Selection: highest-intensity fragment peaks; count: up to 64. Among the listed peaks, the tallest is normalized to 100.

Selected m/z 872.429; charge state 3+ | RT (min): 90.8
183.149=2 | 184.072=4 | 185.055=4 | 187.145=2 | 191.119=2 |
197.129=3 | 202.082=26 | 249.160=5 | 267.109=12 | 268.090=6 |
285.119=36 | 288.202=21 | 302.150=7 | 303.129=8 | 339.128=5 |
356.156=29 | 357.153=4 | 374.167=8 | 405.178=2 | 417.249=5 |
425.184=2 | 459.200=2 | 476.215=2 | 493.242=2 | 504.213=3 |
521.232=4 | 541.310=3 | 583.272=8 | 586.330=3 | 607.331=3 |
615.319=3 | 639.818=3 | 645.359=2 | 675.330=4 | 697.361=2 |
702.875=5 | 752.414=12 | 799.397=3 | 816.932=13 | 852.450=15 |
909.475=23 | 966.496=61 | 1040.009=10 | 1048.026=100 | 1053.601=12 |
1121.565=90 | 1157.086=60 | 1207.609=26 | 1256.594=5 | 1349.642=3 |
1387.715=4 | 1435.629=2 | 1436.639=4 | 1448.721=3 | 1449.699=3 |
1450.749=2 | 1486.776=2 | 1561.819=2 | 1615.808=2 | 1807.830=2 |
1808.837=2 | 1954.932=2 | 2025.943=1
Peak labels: 184.072 is b_2-H2O, 185.055 is b_2-NH3, 202.082 is b_2, 285.119 is b_3-H2O, 288.202 is y_2, 303.129 is b_3, 356.156 is b_4-H2O, 374.167 is b_4, 417.249 is y_3, 425.184 is int FYN, 493.242 is a_5, 504.213 is b_5-NH3, 521.232 is b_5, 645.359 is y_5, 702.875 is y_11++, 752.414 is y_12++, 816.932 is y_13++, 852.450 is y_14++, 909.475 is y_15++, 966.496 is y_16++, 1048.026 is y_17++, 1121.565 is y_18++, 1157.086 is y_19++, 1207.609 is y_20++, 1387.715 is y_11-NH3, 1486.776 is y_12-NH3
Peptide: NSTAFYNNAEVFEVVERVEELR
Confidence: almost certain
Mods: none
Explained intensity: 80%
Bond coverage: 13 of 21
Source protein: Probable helicase with zinc finger domain (Helz, Q6DFV5)
Taxon: Mus musculus
Stretches of unproven order: N1-S2, F12-R17, V18-E19, L21-R22

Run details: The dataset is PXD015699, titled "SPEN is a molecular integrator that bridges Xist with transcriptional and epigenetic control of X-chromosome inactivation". This one is from Mus musculus. Peptides were produced with trypsin as the protease. Setup: Q Exactive HF-X, HCD.